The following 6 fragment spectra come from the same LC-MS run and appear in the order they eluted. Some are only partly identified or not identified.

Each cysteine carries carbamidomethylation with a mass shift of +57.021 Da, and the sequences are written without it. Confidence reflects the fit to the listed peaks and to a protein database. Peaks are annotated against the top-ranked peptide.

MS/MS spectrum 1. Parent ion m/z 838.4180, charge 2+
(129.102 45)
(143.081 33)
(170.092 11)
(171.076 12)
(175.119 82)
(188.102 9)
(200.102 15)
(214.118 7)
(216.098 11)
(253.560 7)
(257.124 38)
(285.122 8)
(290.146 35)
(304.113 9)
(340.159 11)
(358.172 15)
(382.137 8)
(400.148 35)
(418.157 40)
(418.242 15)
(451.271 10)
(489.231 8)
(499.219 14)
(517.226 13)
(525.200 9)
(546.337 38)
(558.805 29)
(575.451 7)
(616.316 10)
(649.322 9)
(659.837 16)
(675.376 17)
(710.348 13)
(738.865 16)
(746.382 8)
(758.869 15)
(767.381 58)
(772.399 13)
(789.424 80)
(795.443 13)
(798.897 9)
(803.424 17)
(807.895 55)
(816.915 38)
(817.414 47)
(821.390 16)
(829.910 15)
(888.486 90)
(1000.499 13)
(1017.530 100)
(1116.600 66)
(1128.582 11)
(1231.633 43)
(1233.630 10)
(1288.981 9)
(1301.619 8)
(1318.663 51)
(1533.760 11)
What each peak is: 143.081 b1 | 175.119 y1 | 200.102 b2 | 214.118 internal-VN | 216.098 internal-GGT | 257.124 b3 | 290.146 y2 | 304.113 internal-TSD | 340.159 b4-H2O | 358.172 b4 | 418.242 y3 | 546.337 y4 | 558.805 y9 2+ | 616.316 y10 2+ | 659.837 y11 2+ | 675.376 y5 | 710.348 y12 2+ | 738.865 y13 2+ | 758.869 y14-NH3 2+ | 767.381 y14 2+ | 772.399 y6-NH3 | 789.424 y6 | 829.910 p-NH3 2+ | 888.486 y7 | 1000.499 y8-NH3 | 1017.530 y8 | 1116.600 y9 | 1231.633 y10 | 1301.619 y11-NH3 | 1318.663 y11 | 1533.760 y14
Best hit: [Carbamyl]-VGGTSDVEVNEKKDR (prob. 99%)
PTMs: carbamylation on the N-terminus
Order not fixed by the main ion series: none

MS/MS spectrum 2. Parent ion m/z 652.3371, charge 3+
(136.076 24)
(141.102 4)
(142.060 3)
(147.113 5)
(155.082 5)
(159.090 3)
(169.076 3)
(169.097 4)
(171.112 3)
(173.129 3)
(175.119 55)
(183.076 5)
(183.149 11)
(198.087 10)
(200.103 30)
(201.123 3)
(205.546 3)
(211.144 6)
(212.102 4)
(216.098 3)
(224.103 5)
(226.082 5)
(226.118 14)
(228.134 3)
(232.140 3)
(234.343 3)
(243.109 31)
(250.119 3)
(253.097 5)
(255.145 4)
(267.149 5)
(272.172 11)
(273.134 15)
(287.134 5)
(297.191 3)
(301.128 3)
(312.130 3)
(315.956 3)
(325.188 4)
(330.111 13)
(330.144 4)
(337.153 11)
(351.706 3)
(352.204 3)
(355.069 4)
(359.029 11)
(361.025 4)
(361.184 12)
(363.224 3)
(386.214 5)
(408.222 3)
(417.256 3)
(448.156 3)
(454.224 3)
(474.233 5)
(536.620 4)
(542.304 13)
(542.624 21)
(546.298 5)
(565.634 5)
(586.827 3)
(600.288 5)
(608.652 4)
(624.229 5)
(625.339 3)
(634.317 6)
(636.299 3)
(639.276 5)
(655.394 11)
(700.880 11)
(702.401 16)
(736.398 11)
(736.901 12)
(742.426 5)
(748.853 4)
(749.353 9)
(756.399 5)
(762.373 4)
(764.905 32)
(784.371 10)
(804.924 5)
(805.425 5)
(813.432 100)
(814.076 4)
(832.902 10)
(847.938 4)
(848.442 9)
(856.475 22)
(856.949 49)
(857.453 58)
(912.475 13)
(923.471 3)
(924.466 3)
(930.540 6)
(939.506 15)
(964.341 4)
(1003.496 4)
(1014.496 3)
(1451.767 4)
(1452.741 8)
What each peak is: 175.119 y1 | 226.082 b2-NH3 | 226.118 internal-PGA | 228.134 internal-GAV | 243.109 b2 | 312.130 b3-H2O | 325.188 internal-PGAV | 330.144 b3 | 351.706 y5 2+ | 417.256 y3 | 542.624 y14 3+ | 546.298 y4 | 586.827 y9 2+ | 636.299 b7-H2O | 700.880 y11 2+ | 702.401 y5 | 736.398 y12 2+ | 736.901 y12 2+ isotope | 756.399 y13-NH3 2+ | 764.905 y13 2+ | 804.924 y14-NH3 2+ | 805.425 y14-NH3 2+ isotope | 813.432 y14 2+ | 847.938 y15-H2O 2+ | 848.442 y15-NH3 2+ | 856.949 y15 2+ | 857.453 y15 2+ isotope | 912.475 y16-NH3 2+
Best hit: [Carbamyl]-AQSPGAVEEILDRENKR (prob. 99%)
PTMs: carbamylation on the N-terminus
Order not fixed by the main ion series: A1-Q2, V7-E8, E9-D12, N15-K16

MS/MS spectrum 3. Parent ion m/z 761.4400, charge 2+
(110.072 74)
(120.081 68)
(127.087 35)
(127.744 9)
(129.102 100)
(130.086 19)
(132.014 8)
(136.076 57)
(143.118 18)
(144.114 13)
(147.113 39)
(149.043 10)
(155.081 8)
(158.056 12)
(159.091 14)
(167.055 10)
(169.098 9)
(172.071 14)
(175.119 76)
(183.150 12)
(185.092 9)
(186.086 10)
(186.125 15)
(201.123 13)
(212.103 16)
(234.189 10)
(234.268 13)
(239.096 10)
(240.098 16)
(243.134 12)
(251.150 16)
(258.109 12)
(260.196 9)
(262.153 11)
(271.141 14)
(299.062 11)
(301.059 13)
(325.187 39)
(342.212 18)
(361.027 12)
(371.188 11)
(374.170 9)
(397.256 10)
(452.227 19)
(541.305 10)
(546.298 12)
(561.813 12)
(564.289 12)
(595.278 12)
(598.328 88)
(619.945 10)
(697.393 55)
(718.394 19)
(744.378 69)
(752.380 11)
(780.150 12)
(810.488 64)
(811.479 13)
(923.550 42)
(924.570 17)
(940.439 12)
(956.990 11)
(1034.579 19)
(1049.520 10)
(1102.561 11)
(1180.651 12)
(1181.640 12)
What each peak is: 110.072 immonium H | 129.102 y1-H2O | 130.086 y1-NH3 | 144.114 a1 | 147.113 y1 | 212.103 b2-NH3 | 260.196 y2 | 325.187 b3-NH3 | 342.212 b3 | 397.256 y3 | 541.305 y5 | 598.328 y6 | 697.393 y7 | 810.488 y8 | 923.550 y9 | 1034.579 y10-NH3 | 1180.651 y11
Best hit: [Carbamyl]-KGLEQLLVGGSHLK (prob. 99%)
PTMs: carbamylation on the N-terminus
Order not fixed by the main ion series: K1-L3, E4-Q5, G10-S11

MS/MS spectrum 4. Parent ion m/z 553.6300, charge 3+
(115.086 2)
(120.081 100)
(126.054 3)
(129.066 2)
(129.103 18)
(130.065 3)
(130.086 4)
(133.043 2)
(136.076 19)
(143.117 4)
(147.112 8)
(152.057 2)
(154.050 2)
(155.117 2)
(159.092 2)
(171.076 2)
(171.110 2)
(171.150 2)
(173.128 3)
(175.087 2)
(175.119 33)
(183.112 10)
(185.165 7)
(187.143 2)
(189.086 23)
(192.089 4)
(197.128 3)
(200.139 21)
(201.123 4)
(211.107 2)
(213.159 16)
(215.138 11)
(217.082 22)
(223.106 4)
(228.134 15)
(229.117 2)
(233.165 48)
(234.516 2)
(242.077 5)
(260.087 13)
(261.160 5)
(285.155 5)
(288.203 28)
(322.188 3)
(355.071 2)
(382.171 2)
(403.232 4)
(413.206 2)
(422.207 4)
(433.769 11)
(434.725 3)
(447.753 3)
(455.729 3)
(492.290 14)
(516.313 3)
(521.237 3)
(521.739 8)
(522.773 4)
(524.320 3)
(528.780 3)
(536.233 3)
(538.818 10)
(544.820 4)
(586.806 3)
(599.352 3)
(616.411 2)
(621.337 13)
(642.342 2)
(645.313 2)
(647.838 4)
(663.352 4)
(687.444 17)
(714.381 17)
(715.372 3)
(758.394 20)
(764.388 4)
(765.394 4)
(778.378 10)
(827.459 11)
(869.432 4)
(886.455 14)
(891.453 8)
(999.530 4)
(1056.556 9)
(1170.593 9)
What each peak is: 120.081 immonium F | 175.119 y1 | 233.165 a2 | 261.160 b2 | 285.155 internal-LNG | 322.188 y2 | 434.725 y7-H2O 2+ | 492.290 y4 | 528.780 y9 2+ | 621.337 y5 | 642.342 y11 2+ | 758.394 y6 | 869.432 y7-NH3 | 886.455 y7 | 999.530 y8 | 1056.556 y9 | 1170.593 y10
Best hit: FINLNGLQHEGIFR isolated at M+1 (prob. 60%); or FIN[Deamidated]LNGLQHEGIFR (prob. 30%)
Either deamidation, or the instrument picked a heavier isotope.

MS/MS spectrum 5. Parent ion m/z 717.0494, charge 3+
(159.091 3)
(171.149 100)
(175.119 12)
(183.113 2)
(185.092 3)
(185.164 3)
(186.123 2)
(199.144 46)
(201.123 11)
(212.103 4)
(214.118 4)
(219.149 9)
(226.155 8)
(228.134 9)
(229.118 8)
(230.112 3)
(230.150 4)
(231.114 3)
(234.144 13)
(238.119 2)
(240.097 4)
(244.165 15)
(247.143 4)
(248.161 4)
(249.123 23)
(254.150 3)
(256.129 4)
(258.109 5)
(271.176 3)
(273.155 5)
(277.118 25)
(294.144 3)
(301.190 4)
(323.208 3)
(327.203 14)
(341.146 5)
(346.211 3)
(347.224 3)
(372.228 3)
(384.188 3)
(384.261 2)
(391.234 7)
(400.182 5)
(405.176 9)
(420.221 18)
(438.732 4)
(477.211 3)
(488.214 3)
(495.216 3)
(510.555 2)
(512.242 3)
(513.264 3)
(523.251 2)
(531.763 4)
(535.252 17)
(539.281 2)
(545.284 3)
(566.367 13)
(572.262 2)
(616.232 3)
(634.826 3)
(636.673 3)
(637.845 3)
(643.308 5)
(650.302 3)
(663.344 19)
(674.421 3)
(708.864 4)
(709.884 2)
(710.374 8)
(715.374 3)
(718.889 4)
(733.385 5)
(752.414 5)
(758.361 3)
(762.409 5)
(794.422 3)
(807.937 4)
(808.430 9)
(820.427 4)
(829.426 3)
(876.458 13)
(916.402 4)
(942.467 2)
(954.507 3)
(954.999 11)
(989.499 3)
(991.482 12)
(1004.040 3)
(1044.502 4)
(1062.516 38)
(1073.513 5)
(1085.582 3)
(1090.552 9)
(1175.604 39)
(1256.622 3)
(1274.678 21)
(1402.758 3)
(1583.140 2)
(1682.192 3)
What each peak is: 159.091 immonium W | 234.144 y2 | 400.182 internal-ADNV | 405.176 internal-FEQ | 420.221 y3 | 438.732 y7 2+ | 523.251 y9-NH3 2+ | 531.763 y9 2+ | 535.252 y4 | 637.845 y11 2+ | 663.344 y5 | 752.414 y13 2+ | 762.409 y6 | 807.937 b14 2+ | 876.458 y7 | 954.507 y16 2+ | 991.482 y8 | 1004.040 y17 2+ | 1044.502 y9-H2O | 1062.516 y9 | 1175.604 y10 | 1274.678 y11 | 1402.758 y12
Best hit: [Carbamyl]-VVFEQTKVIADNVKDWSK (prob. 98%)
PTMs: carbamylation on the N-terminus
Order not fixed by the main ion series: F3-Q5, S17-K18

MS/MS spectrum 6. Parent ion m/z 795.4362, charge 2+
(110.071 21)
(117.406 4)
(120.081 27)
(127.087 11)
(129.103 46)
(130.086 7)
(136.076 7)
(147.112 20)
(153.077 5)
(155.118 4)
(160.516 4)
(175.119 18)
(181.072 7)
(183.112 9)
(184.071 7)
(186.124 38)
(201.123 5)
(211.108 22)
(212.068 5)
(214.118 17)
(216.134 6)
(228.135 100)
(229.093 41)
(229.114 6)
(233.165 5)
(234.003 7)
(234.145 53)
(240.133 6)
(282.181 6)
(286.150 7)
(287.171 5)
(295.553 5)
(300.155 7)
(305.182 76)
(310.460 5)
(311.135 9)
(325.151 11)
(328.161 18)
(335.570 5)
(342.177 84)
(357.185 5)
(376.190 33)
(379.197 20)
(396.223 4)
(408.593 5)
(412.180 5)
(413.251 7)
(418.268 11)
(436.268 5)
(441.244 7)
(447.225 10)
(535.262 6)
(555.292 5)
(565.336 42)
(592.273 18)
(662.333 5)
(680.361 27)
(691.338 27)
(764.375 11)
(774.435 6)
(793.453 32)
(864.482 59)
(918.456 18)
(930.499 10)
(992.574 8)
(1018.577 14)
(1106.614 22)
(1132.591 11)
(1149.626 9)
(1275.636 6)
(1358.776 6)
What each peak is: 120.081 immonium F | 129.103 y1-H2O | 130.086 y1-NH3 | 147.112 y1 | 186.124 internal-NV-CO | 211.108 b2-NH3 | 214.118 internal-NV | 216.134 y2-H2O | 228.135 b2 | 229.093 internal-NN | 234.145 y2 | 286.150 internal-NK[Carbamyl] | 287.171 y3-H2O | 300.155 internal-ALD | 305.182 y3 | 325.151 b3-NH3 | 328.161 internal-NNV | 342.177 b3 | 376.190 internal-LDF | 413.251 a4 | 418.268 y4 | 441.244 b4 | 447.225 internal-ALDF | 555.292 b5 | 565.336 y5 | 680.361 y6 | 793.453 y7 | 864.482 y8 | 1132.591 y10-NH3 | 1149.626 y10
Best hit: INNVNK[Carbamyl]ALDFIASK (prob. 99%)
PTMs: carbamylation on K6
Order not fixed by the main ion series: I1-N2

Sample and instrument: The sample comes from Homo sapiens. Digestion protease: trypsin. Ions fragmented via HCD.